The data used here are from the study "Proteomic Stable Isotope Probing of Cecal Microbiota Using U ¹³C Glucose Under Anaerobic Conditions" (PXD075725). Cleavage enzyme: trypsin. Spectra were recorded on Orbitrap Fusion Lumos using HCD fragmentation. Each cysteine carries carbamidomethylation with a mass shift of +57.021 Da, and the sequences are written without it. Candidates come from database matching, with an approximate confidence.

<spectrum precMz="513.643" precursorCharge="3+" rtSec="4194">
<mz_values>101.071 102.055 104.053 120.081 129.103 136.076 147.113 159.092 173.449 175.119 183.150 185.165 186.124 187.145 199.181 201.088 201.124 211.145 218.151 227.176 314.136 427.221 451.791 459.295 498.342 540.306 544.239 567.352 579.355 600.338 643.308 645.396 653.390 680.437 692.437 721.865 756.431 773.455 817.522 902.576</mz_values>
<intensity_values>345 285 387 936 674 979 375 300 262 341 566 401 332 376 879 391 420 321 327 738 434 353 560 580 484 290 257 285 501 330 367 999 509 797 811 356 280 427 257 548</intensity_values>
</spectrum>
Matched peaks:
  101.07 immonium Q
  102.06 immonium E
  129.10 y1-H2O
  147.11 y1
  199.18 a2
  201.12 y2-NH3
  218.15 y2
  227.18 b2
  314.14 internal PSE
  427.22 internal IPSE
  459.30 y5
  600.34 y12 2+
  645.40 y7
  653.39 b6
  756.43 y8-NH3
  773.46 y8
Putative peptide: IIIPSEIQSVAGLAK - 99%
Mods: none
Calculated mass: 1537.9079 Da
Backbone bonds with an ion: 8 of 14
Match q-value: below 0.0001